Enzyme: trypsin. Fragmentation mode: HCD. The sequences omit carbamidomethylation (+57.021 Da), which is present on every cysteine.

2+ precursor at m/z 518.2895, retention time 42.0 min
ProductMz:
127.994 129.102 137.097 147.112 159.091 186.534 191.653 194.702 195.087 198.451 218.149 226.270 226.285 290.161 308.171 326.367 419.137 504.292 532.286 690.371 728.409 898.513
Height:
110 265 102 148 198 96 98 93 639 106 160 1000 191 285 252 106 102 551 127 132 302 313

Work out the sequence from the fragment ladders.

The precursor sits at m/z 518.2895 with charge 2+, so the neutral mass is 1034.564 Da.

Starting from water plus a proton (19.018), the y series reads from the C-terminus:
y1 147.112: +128.094 = K
y2 218.149: +71.037 = A
y4 532.286: +314.137 = perhaps Q + W (order unknown)
y6 728.409: +196.123 = perhaps P + V (order unknown)
y8 898.513: +170.104 = perhaps A + V, or G + L/I (order unknown)
Final y -> MH+: 137.06 = H

b-ion series, N-terminus onward, starting at 1.007 (a proton):
b2 195.087: +194.080 = perhaps G + H (order unknown)
b3 308.171: +113.084 = L/I
b5 504.292: +196.121 = perhaps P + V (order unknown)
b6 690.371: +186.079 = W
What is left from the last b ion to MH+ less water: 327.19 = a stretch of undetermined residues

Between the cleavages of b 195.087 and y 898.513, by the precursor mass: 57.02 = G
Between the cleavages of b 690.371 and y 218.149, by the precursor mass: 128.06 = Q

Result: HGL(196.121 Da)WQAK, incomplete where a mass is shown. Any L could be I.

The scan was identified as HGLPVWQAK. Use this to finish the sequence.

- PV: calculated 196.121, observed 196.121
Whole peptide: calculated 1034.566 Da, measured 1034.564.

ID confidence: high
Fragment annotation: 195.09 (b2), 504.29 (b5), 898.51 (y8), 728.41 (y6), 290.16 (b3-H2O), 129.10 (y1-H2O), 308.17 (b3), 159.09 (immonium W), 218.15 (y2), 147.11 (y1), 690.37 (b6), 532.29 (y4)